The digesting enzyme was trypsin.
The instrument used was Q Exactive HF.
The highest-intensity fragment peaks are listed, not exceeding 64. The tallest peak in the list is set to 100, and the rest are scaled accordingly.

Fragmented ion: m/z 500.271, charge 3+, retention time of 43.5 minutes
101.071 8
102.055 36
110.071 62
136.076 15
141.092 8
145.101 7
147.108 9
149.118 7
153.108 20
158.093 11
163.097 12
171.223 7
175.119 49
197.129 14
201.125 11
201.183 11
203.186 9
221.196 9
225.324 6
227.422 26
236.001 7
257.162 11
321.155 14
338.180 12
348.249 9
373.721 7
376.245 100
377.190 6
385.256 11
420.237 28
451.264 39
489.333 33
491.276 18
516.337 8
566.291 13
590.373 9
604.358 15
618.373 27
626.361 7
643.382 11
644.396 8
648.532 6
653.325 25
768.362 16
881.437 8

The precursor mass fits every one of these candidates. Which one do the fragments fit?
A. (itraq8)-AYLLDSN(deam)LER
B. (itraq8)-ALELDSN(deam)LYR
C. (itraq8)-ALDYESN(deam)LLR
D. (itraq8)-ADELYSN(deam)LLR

Select B ((itraq8)-ALELDSN(deam)LYR). b and y ion matches: 2 for A, 10 for B, 4 for C and 3 for D.

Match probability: 0.99
Annotation: 175.119 y1 +R, 338.180 y2 +Y, 451.264 y3 +L, 566.291 y4 +N(deam), 653.325 y5 +S, 768.362 y6 +D, 881.437 y7 +L, 376.245 b1 +(itraq8)-A, 489.333 b2 +L, 618.373 b3 +E, 158.093 y1-NH3, 321.155 y2-NH3, 348.249 a1, 590.373 a3, 102.055 imm. E, 136.076 imm. Y